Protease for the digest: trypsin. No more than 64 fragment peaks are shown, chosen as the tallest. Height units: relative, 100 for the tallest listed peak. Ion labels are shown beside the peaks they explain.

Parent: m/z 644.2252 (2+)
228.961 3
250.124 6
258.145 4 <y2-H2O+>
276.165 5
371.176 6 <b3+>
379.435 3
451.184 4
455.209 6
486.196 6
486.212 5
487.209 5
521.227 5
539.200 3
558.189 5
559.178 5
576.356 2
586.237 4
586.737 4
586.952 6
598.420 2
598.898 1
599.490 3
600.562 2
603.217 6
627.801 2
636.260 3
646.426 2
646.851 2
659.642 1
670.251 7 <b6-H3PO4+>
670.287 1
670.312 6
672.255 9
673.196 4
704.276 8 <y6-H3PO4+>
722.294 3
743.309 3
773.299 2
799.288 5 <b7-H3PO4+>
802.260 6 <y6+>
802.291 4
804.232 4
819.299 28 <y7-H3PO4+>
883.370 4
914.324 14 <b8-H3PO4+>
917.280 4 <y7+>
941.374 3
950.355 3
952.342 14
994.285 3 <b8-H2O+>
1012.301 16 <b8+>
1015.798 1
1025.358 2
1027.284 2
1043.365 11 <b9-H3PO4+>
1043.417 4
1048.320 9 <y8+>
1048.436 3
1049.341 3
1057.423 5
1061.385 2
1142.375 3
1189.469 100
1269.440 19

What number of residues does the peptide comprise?
It contains 10 residues.

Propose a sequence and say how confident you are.
1) (pyro)-QKMDS(ph)DEDEK (prob. 99%)

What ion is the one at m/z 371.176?
The ion observed at m/z 371.176 is b3+. It represents the first 3 residues (QKM), charge 1+.

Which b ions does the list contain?
b3 and b8.

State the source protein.
Protein IWS1 homolog (IWS1, Q96ST2), residues 373 to 382.